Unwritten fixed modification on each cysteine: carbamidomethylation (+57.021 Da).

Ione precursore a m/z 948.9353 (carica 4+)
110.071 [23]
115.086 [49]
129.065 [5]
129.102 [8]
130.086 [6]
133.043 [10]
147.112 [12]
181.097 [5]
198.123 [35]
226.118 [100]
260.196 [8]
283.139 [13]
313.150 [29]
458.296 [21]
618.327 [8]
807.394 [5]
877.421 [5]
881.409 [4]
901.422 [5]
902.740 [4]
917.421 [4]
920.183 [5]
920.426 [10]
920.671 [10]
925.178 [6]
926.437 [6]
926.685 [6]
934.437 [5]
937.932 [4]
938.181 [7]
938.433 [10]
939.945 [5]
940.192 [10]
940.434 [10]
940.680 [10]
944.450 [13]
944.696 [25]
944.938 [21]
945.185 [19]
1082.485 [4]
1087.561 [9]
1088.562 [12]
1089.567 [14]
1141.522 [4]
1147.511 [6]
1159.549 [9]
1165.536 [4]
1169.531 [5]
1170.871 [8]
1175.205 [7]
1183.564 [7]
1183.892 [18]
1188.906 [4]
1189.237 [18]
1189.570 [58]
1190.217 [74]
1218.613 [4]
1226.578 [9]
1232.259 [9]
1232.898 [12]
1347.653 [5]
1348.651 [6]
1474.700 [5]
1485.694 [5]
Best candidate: PQGPQQRPPLLQQCCNELHQEEPLCVCPTLK, carrying a calcium ion in place of two protons (+37.947 Da) at an undetermined site, tentative
Precursor neutral mass: 3791.712 Da
Ions assigned: 110.071 = immonium H, 129.102 = y1-H2O, 130.086 = y1-NH3, 133.043 = immonium C(cam), 147.112 = y1, 198.123 = a2, 226.118 = b2, 260.196 = y2, 283.139 = b3, 458.296 = y4, 618.327 = y5, 877.421 = y7, 1087.561 = y9, 1088.562 = y9 isotope, 1089.567 = y9 2nd isotope, 1170.871 = y28+++

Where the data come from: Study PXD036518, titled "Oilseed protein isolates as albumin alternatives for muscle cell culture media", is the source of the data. Sample conditions: organism: Brassica napus; material: rapeseed protein isolate; extract: alkaline extraction, acid precipitation, soluble at pH 7.2, ultrafiltration 3 kDa. Digestion was done with trypsin. Fragmentation: HCD; instrument: Orbitrap Exploris 480.